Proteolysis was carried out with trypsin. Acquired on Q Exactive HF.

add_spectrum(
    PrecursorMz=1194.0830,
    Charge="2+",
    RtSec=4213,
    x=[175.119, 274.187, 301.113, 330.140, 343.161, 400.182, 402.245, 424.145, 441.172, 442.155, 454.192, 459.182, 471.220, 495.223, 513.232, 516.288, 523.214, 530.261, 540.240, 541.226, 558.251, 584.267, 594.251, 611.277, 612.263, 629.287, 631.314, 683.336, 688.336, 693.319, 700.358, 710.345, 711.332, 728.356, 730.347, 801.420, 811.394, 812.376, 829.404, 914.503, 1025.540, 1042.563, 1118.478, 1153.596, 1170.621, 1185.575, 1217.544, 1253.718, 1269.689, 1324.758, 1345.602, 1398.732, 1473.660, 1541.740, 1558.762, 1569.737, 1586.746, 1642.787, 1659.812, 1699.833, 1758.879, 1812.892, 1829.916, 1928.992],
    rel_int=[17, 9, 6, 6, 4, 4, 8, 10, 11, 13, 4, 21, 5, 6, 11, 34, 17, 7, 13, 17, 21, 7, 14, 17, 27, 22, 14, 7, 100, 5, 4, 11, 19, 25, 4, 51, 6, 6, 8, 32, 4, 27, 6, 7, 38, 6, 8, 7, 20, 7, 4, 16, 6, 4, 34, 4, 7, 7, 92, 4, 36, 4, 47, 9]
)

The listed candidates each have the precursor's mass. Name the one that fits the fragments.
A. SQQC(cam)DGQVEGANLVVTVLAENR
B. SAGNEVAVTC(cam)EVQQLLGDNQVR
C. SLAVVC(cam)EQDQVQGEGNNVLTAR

B - SAGNEVAVTC(cam)EVQQLLGDNQVR.

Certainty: 0.99
Peak assignments:
y6	688.336
y14	1659.812
y7	801.420
y16	1829.916
y10	1170.621
y15	1758.879
y4	516.288
y13	1558.762
y8	914.503
b7-NH3	612.263
y9	1042.563
b8	728.356
b7	629.287
b6	558.251
b5	459.182
y11	1269.689
b8-NH3	711.332
y1	175.119
b6-NH3	541.226
b7-H2O	611.277
y12	1398.732
y5	631.314
b5-NH3	442.155
b6-H2O	540.240
b8-H2O	710.345
b5-H2O	441.172
y2	274.187
y17	1928.992
b9	829.404
y3	402.245
b12	1217.544
y14-NH3	1642.787
y10-NH3	1153.596
b15	1586.746
b11	1118.478
b4	330.140
b9-H2O	811.394
prec-NH3 2+	1185.575
b9-NH3	812.376
b14	1473.660
GNE internal	301.113
a8	700.358
y9-NH3	1025.540
b13	1345.602
GNEV internal	400.182
NEV internal	343.161
y16-NH3	1812.892
y13-NH3	1541.740
b16	1699.833